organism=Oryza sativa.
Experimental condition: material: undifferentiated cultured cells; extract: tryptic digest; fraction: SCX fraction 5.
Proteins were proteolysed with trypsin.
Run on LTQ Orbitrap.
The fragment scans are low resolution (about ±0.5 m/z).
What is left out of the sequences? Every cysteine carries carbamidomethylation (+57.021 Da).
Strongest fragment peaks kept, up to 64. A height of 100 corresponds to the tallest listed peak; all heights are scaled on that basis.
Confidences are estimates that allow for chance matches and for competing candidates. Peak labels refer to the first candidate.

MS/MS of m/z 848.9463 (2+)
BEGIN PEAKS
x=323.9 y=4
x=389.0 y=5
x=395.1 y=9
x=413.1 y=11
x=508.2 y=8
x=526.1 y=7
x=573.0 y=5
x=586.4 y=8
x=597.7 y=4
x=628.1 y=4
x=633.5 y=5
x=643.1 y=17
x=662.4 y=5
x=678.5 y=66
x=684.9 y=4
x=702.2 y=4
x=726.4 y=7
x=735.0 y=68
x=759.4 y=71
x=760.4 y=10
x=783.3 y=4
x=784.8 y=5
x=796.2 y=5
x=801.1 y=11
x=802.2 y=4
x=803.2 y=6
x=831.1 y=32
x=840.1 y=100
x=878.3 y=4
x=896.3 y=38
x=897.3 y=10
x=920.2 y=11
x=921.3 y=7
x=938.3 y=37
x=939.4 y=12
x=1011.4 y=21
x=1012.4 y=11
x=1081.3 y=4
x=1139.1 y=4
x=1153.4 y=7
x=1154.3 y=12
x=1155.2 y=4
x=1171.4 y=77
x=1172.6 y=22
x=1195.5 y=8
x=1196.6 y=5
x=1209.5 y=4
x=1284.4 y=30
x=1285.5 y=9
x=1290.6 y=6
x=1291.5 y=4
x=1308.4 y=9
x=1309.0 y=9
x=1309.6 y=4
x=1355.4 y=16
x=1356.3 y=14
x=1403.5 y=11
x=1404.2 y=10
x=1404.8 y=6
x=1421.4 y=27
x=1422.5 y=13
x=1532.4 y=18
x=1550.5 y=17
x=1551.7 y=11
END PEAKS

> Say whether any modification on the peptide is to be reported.
Nope.

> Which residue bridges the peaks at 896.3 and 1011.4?
The spacing of 115.1 matches aspartate (D), whose residue mass is 115.0.

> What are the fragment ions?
{"323.9": "b3-H2O", "389.0": "y3", "395.1": "b4-H2O", "413.1": "b4", "508.2": "b5-H2O", "526.1": "b5", "586.4": "y9²⁺", "643.1": "y10²⁺", "662.4": "y5", "678.5": "y11²⁺", "735.0": "y12²⁺", "759.4": "y6", "760.4": "y6 M+1", "783.3": "b7-H2O", "801.1": "b7", "802.2": "b7 M+1", "840.1": "parent-H2O²⁺", "878.3": "y7-H2O", "896.3": "y7", "897.3": "y7 M+1", "920.2": "b8-H2O", "921.3": "b8-H2O M+1", "938.3": "b8", "939.4": "b8 M+1", "1011.4": "y8", "1012.4": "y8 M+1", "1153.4": "y9-H2O", "1154.3": "y9-NH3", "1155.2": "y9-NH3 M+1", "1171.4": "y9", "1172.6": "y9 M+1", "1195.5": "b10", "1196.6": "b10 M+1", "1284.4": "y10", "1285.5": "y10 M+1", "1290.6": "b11-H2O", "1291.5": "b11-H2O M+1", "1308.4": "b11", "1355.4": "y11", "1356.3": "y11 M+1", "1403.5": "b12-H2O", "1421.4": "b12", "1422.5": "b12 M+1", "1532.4": "b13-H2O", "1550.5": "b13", "1551.7": "b13 M+1"}

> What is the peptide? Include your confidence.
EVIALCDHPCLLEK - 0.99